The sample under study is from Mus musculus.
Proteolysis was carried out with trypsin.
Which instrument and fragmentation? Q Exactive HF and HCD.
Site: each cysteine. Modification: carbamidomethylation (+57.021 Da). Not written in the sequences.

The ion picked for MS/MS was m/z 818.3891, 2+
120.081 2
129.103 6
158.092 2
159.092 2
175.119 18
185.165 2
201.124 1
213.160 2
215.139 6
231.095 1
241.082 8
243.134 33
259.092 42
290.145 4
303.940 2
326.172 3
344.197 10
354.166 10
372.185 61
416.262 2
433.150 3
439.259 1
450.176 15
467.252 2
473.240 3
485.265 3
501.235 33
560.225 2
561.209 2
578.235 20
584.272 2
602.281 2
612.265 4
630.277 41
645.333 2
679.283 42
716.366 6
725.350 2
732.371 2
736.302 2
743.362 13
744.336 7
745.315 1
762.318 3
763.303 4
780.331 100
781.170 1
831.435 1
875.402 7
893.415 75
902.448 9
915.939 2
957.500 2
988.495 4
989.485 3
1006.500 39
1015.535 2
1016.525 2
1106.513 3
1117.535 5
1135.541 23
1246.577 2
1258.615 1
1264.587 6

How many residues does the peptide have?
The peptide is 13 residues long.

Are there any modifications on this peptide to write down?
Yes. To be listed: cyclisation to pyroglutamate on the N-terminus.

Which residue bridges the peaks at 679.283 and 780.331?
The gap is 101.048, which matches threonine (T), residue mass 101.048.

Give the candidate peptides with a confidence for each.
(-17.03)-QFLEELLTTQCDR 0.99

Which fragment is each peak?
175.119 (y1 +R), 290.145 (y2 +D), 450.176 (y3 +C), 578.235 (y4 +Q), 679.283 (y5 +T), 780.331 (y6 +T), 893.415 (y7 +L), 1006.500 (y8 +L), 1135.541 (y9 +E), 1264.587 (y10 +E), 501.235 (b4), 630.277 (b5 +E), 743.362 (b6 +L), 957.500 (b8 +LT), 158.092 (y1-NH3), 433.150 (y3-NH3), 560.225 (y4-H2O), 561.209 (y4-NH3), 762.318 (y6-H2O), 763.303 (y6-NH3), 875.402 (y7-H2O), 988.495 (y8-H2O), 1117.535 (y9-H2O), 1246.577 (y10-H2O), 612.265 (b5-H2O), 725.350 (b6-H2O), 344.197 (a3), 473.240 (a4), 602.281 (a5), 215.139 (LT internal), 241.082 (EE-H2O internal), 243.134 (LE internal), 259.092 (EE internal), 485.265 (LEEL internal), 120.081 (immonium F)

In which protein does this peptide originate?
Myosin regulatory light chain 11 (Myl11, P97457), residues 118 to 130; it is shared, with other genes numbering 1.

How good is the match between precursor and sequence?
The error is +1.6 ppm relative to the theoretical m/z of 818.3878.

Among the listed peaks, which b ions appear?
b4, b5, b6 and b8.

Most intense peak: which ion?
The annotation at m/z 780.331 is y6, which stands for the last 6 residues (TTQCDR), charge 1+.